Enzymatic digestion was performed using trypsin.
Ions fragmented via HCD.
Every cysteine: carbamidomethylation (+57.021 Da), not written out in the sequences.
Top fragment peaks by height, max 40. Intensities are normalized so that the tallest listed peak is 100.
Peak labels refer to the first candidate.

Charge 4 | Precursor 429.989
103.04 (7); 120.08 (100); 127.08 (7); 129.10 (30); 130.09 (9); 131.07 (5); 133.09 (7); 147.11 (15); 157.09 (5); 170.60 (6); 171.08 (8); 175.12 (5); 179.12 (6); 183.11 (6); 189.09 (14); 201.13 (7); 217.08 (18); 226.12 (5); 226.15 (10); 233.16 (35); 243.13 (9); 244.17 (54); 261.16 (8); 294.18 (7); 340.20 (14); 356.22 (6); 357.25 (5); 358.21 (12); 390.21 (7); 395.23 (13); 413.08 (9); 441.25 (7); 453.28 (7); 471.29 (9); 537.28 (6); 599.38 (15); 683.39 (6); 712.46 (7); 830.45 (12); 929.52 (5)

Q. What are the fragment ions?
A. 120.08: Imm-F, 129.10: y1-H2O, 130.09: y1-NH3, 147.11: y1, 170.60: b4-H2O^2, 171.08: internal TS-H2O, 183.11: b2-NH3, 189.09: internal TS, 217.08: internal SE, 294.18: y2, 340.20: b4-H2O, 358.21: b4, 390.21: internal FNK, 441.25: y3, 453.28: b5-H2O, 471.29: b5, 537.28: internal FNKF, 683.39: y5, 830.45: y6, 929.52: y7

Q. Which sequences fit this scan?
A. KAASITSEVFNKFFK (confident)

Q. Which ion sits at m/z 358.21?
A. The m/z 358.21 peak is b4, meaning the first 4 residues (KAAS), charge 1+.

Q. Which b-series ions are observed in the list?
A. b4 and b5.

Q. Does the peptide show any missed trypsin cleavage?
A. The chain stayed uncut after K1 and K12, which makes 2.

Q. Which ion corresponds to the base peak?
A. m/z 120.08 = Imm-F; the immonium ion of phenylalanine.